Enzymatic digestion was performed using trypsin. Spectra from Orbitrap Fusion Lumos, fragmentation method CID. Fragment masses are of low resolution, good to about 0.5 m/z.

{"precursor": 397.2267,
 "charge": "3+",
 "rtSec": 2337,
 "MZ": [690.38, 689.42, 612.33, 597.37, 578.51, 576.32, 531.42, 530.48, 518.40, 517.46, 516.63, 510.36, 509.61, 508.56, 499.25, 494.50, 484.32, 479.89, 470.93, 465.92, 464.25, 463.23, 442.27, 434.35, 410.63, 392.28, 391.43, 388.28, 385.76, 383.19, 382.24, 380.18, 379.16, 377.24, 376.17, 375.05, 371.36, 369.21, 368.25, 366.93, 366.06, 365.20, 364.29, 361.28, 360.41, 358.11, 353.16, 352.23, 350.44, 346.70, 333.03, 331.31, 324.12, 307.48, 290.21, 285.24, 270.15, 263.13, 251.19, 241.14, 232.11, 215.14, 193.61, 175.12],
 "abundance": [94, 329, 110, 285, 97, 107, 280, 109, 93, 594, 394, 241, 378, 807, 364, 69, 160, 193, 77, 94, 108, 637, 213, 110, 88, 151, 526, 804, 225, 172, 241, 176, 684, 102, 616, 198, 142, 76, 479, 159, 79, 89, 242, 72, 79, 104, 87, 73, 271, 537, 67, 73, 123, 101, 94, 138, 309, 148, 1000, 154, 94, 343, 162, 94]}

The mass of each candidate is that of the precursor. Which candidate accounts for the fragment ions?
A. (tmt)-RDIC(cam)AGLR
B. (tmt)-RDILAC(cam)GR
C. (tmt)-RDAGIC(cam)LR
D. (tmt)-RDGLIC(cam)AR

(tmt)-RDILAC(cam)GR, choice B. A count of matched b and y ions gives 7 for A, 12 for B, 6 for C and 6 for D.

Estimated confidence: 99%
Annotated peaks: 175.12 is y1 | 463.23 is y4 | 576.32 is y5 | 689.42 is y6 | 193.61 is b1^2+ | 251.19 is b2^2+ | 364.29 is b4^2+ | 479.89 is b6^2+ | 508.56 is b7^2+ | 597.37 is b3-17 | 470.93 is b6-18^2+ | 232.11 is y2 or y4^2+ | 391.43 is prec-18^3+ | 464.25 is y4 iso1 | 690.38 is y6 iso1